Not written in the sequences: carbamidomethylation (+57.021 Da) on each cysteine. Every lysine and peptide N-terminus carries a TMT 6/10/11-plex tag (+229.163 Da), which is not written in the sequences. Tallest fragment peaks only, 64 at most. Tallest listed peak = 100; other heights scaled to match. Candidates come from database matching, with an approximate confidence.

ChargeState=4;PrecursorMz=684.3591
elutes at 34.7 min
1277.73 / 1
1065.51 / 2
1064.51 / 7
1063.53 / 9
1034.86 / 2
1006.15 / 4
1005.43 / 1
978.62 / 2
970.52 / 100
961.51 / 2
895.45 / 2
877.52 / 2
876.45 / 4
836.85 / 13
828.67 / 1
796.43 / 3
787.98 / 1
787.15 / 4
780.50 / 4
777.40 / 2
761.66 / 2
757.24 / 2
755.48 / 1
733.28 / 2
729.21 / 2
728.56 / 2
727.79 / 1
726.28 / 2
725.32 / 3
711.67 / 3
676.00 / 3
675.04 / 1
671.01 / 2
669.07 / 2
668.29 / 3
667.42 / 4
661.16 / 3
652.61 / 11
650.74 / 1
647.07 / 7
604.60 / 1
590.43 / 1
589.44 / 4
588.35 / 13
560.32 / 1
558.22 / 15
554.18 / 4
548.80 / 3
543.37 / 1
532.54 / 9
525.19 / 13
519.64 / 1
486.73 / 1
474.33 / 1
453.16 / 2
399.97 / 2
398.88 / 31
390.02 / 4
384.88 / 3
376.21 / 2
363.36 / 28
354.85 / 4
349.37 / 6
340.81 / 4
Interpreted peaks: y3 (453.16); y4 (554.18); y5 (667.42); y6 (780.50); y9 (1063.53); y9++ (532.54); b3 (588.35); b4 (725.32); b4++ (363.36); b5 (796.43); b5++ (398.88); b12++ (787.15); b12+++ (525.19); b13++ (836.85); b13+++ (558.22); b16+++ (652.61); b3 isotope (589.44); y9 isotope (1064.51)
First choice: MLNHAPSVQIHDVPADLLTYDR - 99%
Mods: only the fixed ones
Formula: C118[13C]4H193N32[15N]O36S
Intensity explained: 46%
Bond coverage: 9 of 21
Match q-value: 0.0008
From protein: Histone deacetylase 3 (HDAC3, O15379)
Protein positions: 368-389
Taxon: Homo sapiens
Neutral mass: 2733.407 Da

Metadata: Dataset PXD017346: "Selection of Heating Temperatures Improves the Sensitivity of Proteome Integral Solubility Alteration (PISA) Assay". Organism of origin: Homo sapiens. Recorded for this sample: material: cell line lysate. Proteins were cut into peptides with trypsin. These are CID spectra acquired on Orbitrap Fusion. Low-resolution MS/MS; allow 0.5 m/z on fragment masses.